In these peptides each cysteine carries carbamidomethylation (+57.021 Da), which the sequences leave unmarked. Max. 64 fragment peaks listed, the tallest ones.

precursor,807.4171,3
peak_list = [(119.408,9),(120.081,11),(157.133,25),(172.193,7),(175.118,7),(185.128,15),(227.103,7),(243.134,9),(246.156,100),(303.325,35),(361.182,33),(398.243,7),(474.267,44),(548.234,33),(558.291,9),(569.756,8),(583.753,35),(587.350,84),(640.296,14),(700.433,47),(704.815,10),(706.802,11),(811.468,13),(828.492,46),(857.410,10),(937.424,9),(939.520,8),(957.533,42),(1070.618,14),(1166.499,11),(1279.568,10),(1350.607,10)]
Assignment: LAPEFKDFSEDALEQILIDAR [0.99]
Modifications: none; Formula: C109H170N26O36; Mass error: +1.0 ppm; Explained intensity: 73%; Cleavages seen: 12 of 20; Protein match: tRNA uridine 5-carboxymethylaminomethyl modification enzyme MnmG (mnmG, B9L7W7); Protein positions: 524-544; Order not fixed by the main ion series: L1-A2, P3-F5, K6-D11
Assigned peaks: 246.156 y(2) | 587.350 y(5) | 700.433 y(6) | 828.492 y(7) | 474.267 y(4) | 957.533 y(8) | 361.182 y(3) | 157.133 a(2) | 185.128 b(2) | 1070.618 y(9) | 640.296 b(11)²⁺ | 811.468 y(7)-NH3 | 120.081 immonium F | 1350.607 b(12) | 558.291 b(5) | 243.134 internal LE | 939.520 y(8)-H2O | 227.103 internal PE | 175.118 y(1)

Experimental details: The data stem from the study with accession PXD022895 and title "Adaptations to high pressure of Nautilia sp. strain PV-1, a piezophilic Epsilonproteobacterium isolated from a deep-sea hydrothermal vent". The sample originates from Nautilia sp. PV-1. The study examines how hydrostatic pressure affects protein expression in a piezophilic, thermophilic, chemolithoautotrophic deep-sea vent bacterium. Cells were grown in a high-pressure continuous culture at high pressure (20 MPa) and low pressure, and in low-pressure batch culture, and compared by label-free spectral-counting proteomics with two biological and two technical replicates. Conditions of this sample: strain: PV-1; material: cells; genome: NZ_CP026530. Protein cleavage by trypsin. The data come from Q Exactive HF.